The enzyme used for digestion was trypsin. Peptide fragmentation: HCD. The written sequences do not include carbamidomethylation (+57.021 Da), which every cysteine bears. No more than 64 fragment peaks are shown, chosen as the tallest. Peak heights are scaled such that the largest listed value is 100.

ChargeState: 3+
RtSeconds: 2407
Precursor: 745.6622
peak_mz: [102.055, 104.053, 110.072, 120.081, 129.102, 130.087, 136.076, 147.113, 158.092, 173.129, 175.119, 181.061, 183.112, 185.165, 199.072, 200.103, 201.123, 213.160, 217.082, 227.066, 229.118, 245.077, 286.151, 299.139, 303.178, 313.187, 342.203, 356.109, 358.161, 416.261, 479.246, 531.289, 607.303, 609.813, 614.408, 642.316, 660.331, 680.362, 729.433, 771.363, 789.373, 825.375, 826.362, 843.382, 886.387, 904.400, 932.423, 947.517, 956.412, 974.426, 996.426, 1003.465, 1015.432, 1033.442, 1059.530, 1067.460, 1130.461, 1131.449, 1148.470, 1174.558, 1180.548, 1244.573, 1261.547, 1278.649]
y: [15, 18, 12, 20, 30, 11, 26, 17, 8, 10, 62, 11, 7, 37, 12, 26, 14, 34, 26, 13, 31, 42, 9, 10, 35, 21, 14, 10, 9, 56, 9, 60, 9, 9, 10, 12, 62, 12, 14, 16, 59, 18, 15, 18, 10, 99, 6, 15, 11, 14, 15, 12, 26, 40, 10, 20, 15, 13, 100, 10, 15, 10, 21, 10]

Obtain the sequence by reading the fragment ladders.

Neutral precursor mass: 2233.965 Da, from m/z 745.6622 at charge 3+.

Start at 19.018 (water plus a proton) and follow the y series from the C-terminus:
y1 175.119: +156.101 = R
y2 303.178: +128.059 = Q
y3 416.261: +113.083 = L/I
y4 531.289: +115.028 = D
y5 660.331: +129.042 = E
y6 789.373: +129.042 = E
y7 904.400: +115.027 = D
y8 1033.442: +129.042 = E
y9 1148.470: +115.028 = D
y10 1261.547: +113.077 = L/I
The last y ion falls 973.43 short of MH+, which corresponds to a gap, left open

Here is the b series, read from the N-terminus and starting from a proton (1.007):
b2 213.160: +212.153 = perhaps L/I + V (order unknown)
b3 342.203: +129.043 = E
b? 642.316: +300.113 = perhaps H + Y, or N + W (order unknown)
b? 843.382: +201.066 = perhaps N + S (order unknown)
b? 974.426: +131.044 = M

Sequence with mass gaps: <212.153>E<300.113><201.066>MLDEDEEDLQR. Mass does not tell L from I, so L stands for either.

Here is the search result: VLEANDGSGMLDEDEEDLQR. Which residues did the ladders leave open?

- VL: calculated 212.152, observed 212.153
- AND: calculated 300.107, observed 300.113
- GSG: calculated 201.075, observed 201.066
The whole peptide comes to 2233.964 Da, against 2233.965 measured.

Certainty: high
Peak labels: 1148.470 [y9] | 904.400 [y7] | 175.119 [y1] | 660.331 [y5] | 531.289 [y4] | 789.373 [y6] | 416.261 [y3] | 245.077 [internal-DE] | 1033.442 [y8] | 185.165 [a2] | 303.178 [y2] | 213.160 [b2] | 229.118 [internal-LD] | 217.082 [internal-DE-CO] | 1015.432 [y8-H2O] | 1261.547 [y10] | 825.375 [b9-H2O] | 104.053 [Imm-M] | 843.382 [b9] | 771.363 [y6-H2O] | 102.055 [Imm-E] | 826.362 [b9-NH3] | 1130.461 [y9-H2O] | 342.203 [b3] | 974.426 [b10] | 201.123 [internal-LD-CO] | 227.066 [internal-DE-H2O] | 1131.449 [y9-NH3] | 642.316 [b6] | 956.412 [b10-H2O] | 886.387 [y7-H2O] | 286.151 [y2-NH3] | 358.161 [internal-LDE] | 158.092 [y1-NH3]